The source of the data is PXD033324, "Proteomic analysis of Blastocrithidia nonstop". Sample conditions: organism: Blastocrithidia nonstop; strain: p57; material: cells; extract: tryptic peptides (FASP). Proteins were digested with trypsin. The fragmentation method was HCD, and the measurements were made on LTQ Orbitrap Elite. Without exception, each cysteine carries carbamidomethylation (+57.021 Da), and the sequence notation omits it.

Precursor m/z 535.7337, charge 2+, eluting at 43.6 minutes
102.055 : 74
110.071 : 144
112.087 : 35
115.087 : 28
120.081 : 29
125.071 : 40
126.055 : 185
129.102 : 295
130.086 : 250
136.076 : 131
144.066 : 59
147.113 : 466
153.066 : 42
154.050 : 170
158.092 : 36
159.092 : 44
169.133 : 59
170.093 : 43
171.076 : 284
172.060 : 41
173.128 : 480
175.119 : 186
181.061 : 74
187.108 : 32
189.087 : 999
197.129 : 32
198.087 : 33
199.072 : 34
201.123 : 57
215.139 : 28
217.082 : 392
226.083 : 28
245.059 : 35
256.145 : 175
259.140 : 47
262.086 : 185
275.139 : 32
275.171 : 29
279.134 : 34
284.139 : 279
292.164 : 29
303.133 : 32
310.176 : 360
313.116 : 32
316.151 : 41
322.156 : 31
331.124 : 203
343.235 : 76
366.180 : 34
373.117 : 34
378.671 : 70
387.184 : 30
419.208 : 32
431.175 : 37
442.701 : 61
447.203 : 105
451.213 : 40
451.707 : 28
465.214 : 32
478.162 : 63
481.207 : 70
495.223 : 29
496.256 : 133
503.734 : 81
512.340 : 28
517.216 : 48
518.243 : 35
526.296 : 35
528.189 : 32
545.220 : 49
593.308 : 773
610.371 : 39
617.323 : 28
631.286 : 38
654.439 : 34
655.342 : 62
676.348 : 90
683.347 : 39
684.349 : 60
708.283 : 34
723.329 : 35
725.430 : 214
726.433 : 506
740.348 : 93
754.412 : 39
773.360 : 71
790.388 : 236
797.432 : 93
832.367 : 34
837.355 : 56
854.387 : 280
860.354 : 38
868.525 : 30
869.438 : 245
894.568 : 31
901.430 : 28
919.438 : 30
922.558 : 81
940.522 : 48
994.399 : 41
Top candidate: SENM(+15.99)PWYK - very high, 99%
Chemical formula: C48H67N11O15S
Calculated mass: 1069.4539 Da
Mass error: -1.0 ppm
Intensity explained: 49%
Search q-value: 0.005
Order not fixed by the main ion series: S1-E2
Identified fragments: y(1) (147.113), y(2) (310.176), y(3) (496.256), y(4) (593.308), y(5) (740.348), y(6) (854.387), b(2) (217.082), b(3) (331.124), b(4) (478.162), y(1)-18 (129.102), y(1)-17 (130.086), y(2)-18 (292.164), y(5)-64 (676.348), y(6)-64 (790.388), y(6)-17 (837.355), y(7)-64 (919.438), b(2)-18 (199.072), b(3)-18 (313.116), b(7)-64 (860.354), a(2) (189.087), a(3) (303.133), prec-64^2 (503.734), internal M(+15.99)PW (431.175), internal PWY (447.203), internal NM(+15.99)PW (545.220), imm. E (102.055), imm. Y (136.076), imm. W (159.092)